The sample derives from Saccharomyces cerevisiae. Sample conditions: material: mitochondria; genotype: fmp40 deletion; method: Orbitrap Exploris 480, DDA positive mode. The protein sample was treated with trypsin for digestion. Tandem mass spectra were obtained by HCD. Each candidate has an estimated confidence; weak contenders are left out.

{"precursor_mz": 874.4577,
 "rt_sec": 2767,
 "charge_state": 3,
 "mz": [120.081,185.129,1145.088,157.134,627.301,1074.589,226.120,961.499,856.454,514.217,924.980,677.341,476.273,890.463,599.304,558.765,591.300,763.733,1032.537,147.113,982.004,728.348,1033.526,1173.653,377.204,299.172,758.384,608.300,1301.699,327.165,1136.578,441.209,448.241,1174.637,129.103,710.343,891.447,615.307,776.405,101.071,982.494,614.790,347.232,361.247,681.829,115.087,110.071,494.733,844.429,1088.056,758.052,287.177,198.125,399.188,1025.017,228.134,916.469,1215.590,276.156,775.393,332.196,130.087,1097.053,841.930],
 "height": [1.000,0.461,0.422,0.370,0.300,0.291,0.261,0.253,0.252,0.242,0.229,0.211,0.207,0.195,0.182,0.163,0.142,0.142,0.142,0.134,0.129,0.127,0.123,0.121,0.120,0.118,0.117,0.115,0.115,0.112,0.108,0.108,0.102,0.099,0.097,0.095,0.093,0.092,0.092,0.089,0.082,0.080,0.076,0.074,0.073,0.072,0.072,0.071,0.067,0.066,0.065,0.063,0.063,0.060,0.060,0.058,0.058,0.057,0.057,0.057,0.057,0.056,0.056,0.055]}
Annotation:
mz,ion
147.113,y1
276.156,y2
377.204,y3
448.241,y4
677.341,y6
776.405,y7
890.463,y8
961.499,y9
1074.589,y10
1173.653,y11
1301.699,y12
924.980,y17 2+
982.004,y18 2+
1032.537,y19 2+
1145.088,y21 2+
185.129,b2
332.196,b3
129.103,y1-H2O
130.087,y1-NH3
775.393,y14-NH3 2+
916.469,y17-NH3 2+
1088.056,y20-NH3 2+
1136.578,y21-NH3 2+
157.134,a2
198.125,int PQ-CO
226.120,int PQ
228.134,int QV
299.172,int LAN
327.165,int PQT
441.209,int PQTN
101.071,imm(Q)
110.071,imm(H)
120.081,imm(F)
Match: ALFPQTNPANHQQVLANVTQATEK isolated at M+1
Match confidence: high, 90%
PTMs: none
Calculated mass: 2619.3405 Da
Explained intensity: 62%
Backbone bonds with an ion: 16 of 23
Protein match: Delta-1-pyrroline-5-carboxylate dehydrogenase, mitochondrial (PUT2, P07275)
Location: 77-100
Observed mass: 2620.351 Da (M+1 peak)
Residues whose order the peaks leave open: A1-L2, P4-Q5, P8-Q12, T19-Q20